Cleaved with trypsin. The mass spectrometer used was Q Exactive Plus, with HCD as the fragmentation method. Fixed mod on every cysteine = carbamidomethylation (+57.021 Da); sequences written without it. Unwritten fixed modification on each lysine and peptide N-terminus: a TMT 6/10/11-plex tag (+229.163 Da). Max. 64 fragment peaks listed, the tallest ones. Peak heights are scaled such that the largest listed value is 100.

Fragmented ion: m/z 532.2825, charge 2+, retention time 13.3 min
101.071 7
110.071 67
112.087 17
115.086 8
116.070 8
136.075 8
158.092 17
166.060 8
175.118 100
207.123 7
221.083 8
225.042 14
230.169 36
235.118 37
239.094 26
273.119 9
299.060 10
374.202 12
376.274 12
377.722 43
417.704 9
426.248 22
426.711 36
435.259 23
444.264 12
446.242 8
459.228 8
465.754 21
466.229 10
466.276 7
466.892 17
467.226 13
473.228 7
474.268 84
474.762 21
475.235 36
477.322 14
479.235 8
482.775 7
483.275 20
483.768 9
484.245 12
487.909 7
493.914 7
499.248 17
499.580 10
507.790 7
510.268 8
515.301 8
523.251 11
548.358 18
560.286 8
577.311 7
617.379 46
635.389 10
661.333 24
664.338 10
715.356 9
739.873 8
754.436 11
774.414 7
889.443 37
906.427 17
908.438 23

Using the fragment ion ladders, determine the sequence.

For the precursor at m/z 532.2825 in charge state 2+, the neutral mass is 1062.550 Da.

Starting from a proton (1.007), the b series reads from the N-terminus:
b2 446.242: +445.235 = a gap that may be D + T, or E + S, after taking off the terminal +229.16 (this step gives no order)
b3 560.286: +114.044 = N
b4 661.333: +101.047 = T
b5 774.414: +113.081 = L/I
b6 889.443: +115.029 = D
Subtracting water and the last b ion from MH+: 156.10 = R

Partial sequence: <gap 445.235>NTLDR. L = Leu or Ile.

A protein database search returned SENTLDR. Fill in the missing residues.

(+229.16)-SE accounts for the 445.235 gap (calc. 445.238).
Calculated mass 1062.551 Da; observed 1062.550 Da.

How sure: very high, 98%
Annotated peaks:
- 112.09: immonium R-NH3
- 158.09: y1-NH3
- 175.12: y1
- 230.17: intact tag
- 273.12: y2-NH3
- 446.24: b2
- 560.29: b3
- 661.33: b4
- 774.41: b5
- 889.44: b6